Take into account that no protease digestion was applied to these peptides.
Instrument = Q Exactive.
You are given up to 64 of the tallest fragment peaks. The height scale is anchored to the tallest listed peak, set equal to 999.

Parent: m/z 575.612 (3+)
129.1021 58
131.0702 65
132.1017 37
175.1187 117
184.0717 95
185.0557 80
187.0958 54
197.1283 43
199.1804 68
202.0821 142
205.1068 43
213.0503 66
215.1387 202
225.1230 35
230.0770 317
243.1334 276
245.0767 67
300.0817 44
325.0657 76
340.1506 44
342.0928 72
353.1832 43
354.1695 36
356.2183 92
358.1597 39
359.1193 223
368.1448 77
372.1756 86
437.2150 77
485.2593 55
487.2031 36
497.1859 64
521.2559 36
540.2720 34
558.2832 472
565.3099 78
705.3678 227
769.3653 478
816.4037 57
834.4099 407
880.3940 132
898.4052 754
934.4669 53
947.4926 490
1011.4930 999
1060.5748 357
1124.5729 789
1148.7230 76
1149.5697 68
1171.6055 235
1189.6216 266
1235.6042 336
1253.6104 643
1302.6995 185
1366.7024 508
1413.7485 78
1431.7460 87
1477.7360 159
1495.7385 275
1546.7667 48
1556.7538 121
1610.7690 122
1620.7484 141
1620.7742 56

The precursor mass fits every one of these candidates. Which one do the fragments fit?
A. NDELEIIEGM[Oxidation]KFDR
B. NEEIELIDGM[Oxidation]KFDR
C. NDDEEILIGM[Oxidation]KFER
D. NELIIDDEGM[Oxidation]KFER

A.

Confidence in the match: 99%
Peak annotations: [(1011.4930, "y(8)"), (1124.5729, "y(9)"), (898.4052, "y(7)"), (1253.6104, "y(10)"), (1366.7024, "y(11)"), (947.4926, "y(8)-CH4SO"), (769.3653, "y(6)"), (834.4099, "y(7)-CH4SO"), (1060.5748, "y(9)-CH4SO"), (1235.6042, "y(10)-H2O"), (230.0770, "b(2)"), (243.1334, "internal-EL"), (1495.7385, "y(12)"), (1189.6216, "y(10)-CH4SO"), (705.3678, "y(6)-CH4SO"), (359.1193, "b(3)"), (215.1387, "internal-EL-CO"), (1302.6995, "y(11)-CH4SO"), (1477.7360, "y(12)-H2O"), (202.0821, "a(2)"), (880.3940, "y(7)-H2O"), (1610.7690, "y(13)"), (175.1187, "y(1)"), (356.2183, "internal-LEI"), (1431.7460, "y(12)-CH4SO"), (372.1756, "internal-ELE"), (565.3099, "y(4)"), (437.2150, "y(3)"), (342.0928, "b(3)-NH3"), (245.0767, "internal-DE"), (213.0503, "b(2)-NH3"), (485.2593, "internal-ELEI"), (1546.7667, "y(13)-CH4SO"), (340.1506, "internal-DEL-H2O"), (358.1597, "internal-DEL"), (487.2031, "internal-DELE"), (225.1230, "internal-EL-H2O")]